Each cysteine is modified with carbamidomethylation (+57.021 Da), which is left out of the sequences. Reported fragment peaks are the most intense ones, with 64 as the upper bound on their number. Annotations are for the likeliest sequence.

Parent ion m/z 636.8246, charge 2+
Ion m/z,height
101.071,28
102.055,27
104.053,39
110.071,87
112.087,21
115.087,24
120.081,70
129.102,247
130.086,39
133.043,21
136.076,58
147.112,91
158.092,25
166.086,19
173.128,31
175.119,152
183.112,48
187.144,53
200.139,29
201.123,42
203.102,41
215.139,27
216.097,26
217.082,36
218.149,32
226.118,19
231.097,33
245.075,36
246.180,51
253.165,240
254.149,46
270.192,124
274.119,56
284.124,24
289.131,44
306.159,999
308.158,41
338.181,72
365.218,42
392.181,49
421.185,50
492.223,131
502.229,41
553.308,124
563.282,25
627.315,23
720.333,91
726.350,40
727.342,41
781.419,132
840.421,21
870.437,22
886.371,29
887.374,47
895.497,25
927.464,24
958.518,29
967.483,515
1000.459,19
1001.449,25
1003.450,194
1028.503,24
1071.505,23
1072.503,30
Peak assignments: 104.053 is imm(M); 112.087 is imm(R-NH3); 158.092 is y1-NH3+; 175.119 is y1+; 253.165 is b2-NH3+; 270.192 is b2+; 284.124 is int PAD; 289.131 is y2-NH3+; 306.159 is y2+; 421.185 is y3+; 492.223 is y4+; 502.229 is y9++; 553.308 is b5+; 720.333 is y6+; 781.419 is b7+; 967.483 is b9+; 1003.450 is y9+
Assignment: IRPADIDADMR
Certainty: 0.99
Modified residues: none | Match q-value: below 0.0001 | Measured neutral mass: 1271.635 Da | Residues the ladder does not order: I1-R2, P3-D5, I6-D7

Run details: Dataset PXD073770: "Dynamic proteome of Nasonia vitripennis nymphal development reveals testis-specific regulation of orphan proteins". The sample is from Nasonia vitripennis. The digestion used trypsin. The experiment used Q Exactive HF as its mass spectrometer.